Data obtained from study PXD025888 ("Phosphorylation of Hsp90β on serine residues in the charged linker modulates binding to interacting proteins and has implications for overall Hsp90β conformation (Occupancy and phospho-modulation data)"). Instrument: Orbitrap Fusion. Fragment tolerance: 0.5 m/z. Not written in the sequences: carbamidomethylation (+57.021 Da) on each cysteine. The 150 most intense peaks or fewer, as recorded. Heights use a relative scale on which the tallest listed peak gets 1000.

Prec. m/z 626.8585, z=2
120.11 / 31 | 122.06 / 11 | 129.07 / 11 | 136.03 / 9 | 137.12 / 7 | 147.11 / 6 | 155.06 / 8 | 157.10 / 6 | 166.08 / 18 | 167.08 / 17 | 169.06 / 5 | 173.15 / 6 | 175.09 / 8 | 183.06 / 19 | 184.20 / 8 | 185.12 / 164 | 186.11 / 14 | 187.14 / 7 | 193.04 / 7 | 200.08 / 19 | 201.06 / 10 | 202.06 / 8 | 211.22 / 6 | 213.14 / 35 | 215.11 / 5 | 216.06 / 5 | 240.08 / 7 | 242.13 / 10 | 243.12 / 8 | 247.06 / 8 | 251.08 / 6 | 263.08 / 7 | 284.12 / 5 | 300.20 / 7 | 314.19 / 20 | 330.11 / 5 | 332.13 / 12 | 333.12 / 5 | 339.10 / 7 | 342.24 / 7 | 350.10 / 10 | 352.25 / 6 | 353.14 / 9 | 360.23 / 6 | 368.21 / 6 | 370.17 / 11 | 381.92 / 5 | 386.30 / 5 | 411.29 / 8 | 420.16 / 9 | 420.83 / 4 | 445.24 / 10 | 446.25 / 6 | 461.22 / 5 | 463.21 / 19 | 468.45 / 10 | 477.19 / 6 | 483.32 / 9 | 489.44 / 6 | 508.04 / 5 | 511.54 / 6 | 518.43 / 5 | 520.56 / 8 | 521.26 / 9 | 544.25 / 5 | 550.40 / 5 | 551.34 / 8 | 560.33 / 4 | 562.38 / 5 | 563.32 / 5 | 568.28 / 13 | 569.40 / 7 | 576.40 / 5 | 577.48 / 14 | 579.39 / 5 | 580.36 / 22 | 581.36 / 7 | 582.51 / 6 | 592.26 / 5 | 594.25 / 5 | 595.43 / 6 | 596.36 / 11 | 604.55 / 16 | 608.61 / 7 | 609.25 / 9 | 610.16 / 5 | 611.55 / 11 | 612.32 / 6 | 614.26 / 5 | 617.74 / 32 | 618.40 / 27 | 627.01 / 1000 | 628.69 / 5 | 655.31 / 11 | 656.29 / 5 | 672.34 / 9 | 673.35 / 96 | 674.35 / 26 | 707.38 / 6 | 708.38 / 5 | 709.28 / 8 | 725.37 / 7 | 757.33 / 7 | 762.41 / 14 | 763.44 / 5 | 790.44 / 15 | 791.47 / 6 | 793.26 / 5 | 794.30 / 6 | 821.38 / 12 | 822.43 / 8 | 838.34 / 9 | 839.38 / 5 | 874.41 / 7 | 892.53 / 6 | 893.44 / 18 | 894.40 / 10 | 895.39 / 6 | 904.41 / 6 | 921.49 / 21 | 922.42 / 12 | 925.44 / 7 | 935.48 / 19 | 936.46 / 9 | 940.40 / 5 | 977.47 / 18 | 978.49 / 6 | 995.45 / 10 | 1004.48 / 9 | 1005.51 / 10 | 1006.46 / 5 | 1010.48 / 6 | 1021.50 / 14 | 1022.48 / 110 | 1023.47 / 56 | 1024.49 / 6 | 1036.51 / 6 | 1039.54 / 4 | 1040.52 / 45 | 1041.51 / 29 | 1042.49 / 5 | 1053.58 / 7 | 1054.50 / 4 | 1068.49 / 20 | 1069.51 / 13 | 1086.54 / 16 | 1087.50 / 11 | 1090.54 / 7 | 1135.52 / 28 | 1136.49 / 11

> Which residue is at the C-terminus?
R = arginine.

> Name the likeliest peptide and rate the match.
VLSNR[Label:13C(6)15N(4)]PIMFR[Label:13C(6)15N(4)]
P(correct): 99%
Also possible: none found

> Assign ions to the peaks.
imm F: 120.11
y1 or a2: 185.12
b2: 213.14
b3: 300.20
y2-H2O: 314.19
y2: 332.13
y3-H2O: 445.24
y3: 463.21
y9^2+: 577.48
b5: 580.36
b5 iso1: 581.36
prec-H2O^2+: 617.74
y5: 673.35
y5 iso1: 674.35
b7: 790.44
b7 iso1: 791.47
b8: 921.49
b8 iso1: 922.42
y7-H2O: 935.48
y7-H2O iso1: 936.46
y8-H2O: 1022.48
y8: 1040.52
y8 iso1: 1041.51
b9: 1068.49
b9 iso1: 1069.51
y9-H2O: 1135.52
y9-H2O iso1: 1136.49